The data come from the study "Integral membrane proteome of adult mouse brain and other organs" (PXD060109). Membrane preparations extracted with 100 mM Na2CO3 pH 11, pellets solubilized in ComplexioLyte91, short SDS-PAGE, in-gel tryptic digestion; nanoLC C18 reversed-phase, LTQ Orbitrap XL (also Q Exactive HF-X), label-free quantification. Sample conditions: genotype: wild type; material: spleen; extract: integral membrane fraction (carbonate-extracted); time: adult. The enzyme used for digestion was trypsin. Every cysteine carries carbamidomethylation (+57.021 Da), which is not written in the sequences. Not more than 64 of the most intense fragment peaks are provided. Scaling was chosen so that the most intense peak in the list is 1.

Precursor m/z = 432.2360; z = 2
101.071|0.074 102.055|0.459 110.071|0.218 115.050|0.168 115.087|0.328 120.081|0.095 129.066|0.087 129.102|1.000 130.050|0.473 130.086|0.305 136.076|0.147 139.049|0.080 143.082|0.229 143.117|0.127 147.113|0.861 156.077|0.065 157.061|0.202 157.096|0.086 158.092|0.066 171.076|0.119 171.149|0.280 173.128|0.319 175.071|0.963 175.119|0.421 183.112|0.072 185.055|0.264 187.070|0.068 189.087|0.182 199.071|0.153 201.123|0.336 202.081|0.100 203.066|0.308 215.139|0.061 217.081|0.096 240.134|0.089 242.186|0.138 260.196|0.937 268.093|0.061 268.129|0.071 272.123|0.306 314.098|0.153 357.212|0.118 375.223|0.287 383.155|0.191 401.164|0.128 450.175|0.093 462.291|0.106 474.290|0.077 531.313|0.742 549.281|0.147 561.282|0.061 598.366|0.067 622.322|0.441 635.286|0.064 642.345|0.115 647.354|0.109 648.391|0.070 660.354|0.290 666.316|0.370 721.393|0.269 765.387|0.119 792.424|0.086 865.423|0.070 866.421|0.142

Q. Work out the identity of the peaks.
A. y1 +K at 147.11, y2 +L at 260.20, y4 +TT at 462.29, y5 +C at 622.32, y6 +V at 721.39, y7 +A at 792.42, b2 +AA at 143.08, y1-H2O at 129.10, y1-NH3 at 130.09, y2-H2O at 242.19, a2 at 115.09

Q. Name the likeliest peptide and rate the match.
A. AAVCTTLK (very high, 99%)

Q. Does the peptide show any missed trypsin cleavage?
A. There are none.

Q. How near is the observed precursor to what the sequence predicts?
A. Error in ppm: -0.9 (calculated m/z 432.2364).

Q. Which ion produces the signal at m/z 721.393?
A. m/z 721.393 is identified as y6, representing the last 6 residues (VCTTLK), charge 1+.